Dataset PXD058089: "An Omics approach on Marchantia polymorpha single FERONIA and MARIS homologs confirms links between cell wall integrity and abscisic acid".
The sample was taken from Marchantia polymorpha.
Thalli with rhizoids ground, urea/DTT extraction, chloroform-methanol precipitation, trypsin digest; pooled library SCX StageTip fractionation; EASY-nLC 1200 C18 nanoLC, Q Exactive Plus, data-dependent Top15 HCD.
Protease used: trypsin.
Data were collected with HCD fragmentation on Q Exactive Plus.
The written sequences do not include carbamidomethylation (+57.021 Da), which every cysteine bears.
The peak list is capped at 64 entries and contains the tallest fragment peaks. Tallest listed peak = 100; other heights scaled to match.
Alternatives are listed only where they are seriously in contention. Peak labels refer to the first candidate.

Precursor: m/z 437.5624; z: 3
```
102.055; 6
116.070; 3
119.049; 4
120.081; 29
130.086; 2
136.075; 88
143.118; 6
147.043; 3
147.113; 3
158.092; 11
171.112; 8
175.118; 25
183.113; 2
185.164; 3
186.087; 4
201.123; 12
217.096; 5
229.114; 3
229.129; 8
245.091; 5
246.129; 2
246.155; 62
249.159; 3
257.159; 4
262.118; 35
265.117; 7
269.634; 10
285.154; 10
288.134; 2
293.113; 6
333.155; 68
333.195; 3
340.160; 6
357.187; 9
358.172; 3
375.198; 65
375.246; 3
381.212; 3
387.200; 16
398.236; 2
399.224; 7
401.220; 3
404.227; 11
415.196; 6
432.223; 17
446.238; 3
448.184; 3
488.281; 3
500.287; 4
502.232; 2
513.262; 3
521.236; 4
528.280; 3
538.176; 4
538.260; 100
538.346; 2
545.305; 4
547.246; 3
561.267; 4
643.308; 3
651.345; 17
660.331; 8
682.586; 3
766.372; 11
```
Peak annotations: 175.118: y1 +R | 246.155: y2 +A | 375.198: y3 +E | 538.260: y4 +Y | 269.634: y4(2+) | 651.345: y5 +I | 766.372: y6 +D | 262.118: b2 +FN | 333.155: b3 +A | 432.223: b4 +V | 545.305: b5 +L | 660.331: b6 +D | 158.092: y1-17 | 229.129: y2-17 | 357.187: y3-18 | 358.172: y3-17 | 521.236: y4-17 | 245.091: b2-17 | 415.196: b4-17 | 528.280: b5-17 | 643.308: b6-17 | 404.227: a4 | 143.118: internal AV-28 | 171.112: internal AV | 186.087: internal NA | 265.117: internal YE-28 | 285.154: internal NAV | 293.113: internal YE | 398.236: internal NAVL | 399.224: internal AVLD | 102.055: imm E | 120.081: imm F | 136.075: imm Y
Assignment: FNAVLDIYEAR, almost certain, 99%
Precursor error: -1.0 ppm | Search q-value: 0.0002 | Neutral mass: 1309.665 Da